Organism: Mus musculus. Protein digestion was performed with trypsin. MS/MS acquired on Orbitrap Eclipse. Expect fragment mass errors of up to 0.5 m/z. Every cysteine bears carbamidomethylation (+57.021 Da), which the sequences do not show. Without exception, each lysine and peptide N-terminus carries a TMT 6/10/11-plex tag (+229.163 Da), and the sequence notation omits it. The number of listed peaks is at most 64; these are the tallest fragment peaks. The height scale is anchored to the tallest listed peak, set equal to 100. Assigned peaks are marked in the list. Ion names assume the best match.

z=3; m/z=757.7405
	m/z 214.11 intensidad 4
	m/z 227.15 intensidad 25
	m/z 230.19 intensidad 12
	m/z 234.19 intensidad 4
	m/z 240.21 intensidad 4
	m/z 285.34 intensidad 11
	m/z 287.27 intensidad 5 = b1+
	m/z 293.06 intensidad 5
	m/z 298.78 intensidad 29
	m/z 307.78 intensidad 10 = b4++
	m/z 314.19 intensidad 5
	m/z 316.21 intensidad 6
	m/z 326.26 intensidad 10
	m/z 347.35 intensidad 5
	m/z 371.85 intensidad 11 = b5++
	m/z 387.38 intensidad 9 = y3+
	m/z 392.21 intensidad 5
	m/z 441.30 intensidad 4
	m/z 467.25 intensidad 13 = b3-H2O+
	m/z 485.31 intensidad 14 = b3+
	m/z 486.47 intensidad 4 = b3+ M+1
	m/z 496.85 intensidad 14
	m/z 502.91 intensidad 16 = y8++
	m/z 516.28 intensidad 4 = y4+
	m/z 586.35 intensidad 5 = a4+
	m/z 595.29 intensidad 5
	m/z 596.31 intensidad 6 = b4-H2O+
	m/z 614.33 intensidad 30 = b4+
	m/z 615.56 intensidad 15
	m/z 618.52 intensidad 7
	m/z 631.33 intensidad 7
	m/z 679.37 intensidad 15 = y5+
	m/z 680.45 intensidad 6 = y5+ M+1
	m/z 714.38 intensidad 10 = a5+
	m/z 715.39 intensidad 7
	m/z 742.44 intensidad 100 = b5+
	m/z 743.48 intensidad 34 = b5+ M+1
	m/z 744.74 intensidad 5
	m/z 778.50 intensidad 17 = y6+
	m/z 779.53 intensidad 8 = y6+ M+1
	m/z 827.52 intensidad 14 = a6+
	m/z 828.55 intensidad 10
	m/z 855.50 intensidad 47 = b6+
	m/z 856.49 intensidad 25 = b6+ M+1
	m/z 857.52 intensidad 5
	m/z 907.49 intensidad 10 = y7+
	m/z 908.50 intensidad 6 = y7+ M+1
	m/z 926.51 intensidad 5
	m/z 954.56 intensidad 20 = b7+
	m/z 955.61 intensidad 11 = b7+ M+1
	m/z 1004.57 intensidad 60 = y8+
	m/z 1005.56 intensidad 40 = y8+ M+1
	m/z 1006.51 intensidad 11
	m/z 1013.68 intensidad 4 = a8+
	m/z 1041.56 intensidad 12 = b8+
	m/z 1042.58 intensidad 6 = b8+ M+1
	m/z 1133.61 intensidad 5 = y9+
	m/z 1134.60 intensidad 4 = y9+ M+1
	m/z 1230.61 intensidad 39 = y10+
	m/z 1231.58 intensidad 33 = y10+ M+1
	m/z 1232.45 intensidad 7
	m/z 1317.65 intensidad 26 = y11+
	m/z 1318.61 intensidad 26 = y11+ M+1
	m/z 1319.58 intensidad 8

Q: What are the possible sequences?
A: GPTEQLVSPEPEVYEIVR (firm, 99%)

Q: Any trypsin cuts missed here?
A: The peptide contains none.

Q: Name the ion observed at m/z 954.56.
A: m/z 954.56 is identified as b7+, representing the first 7 residues (GPTEQLV), charge 1+.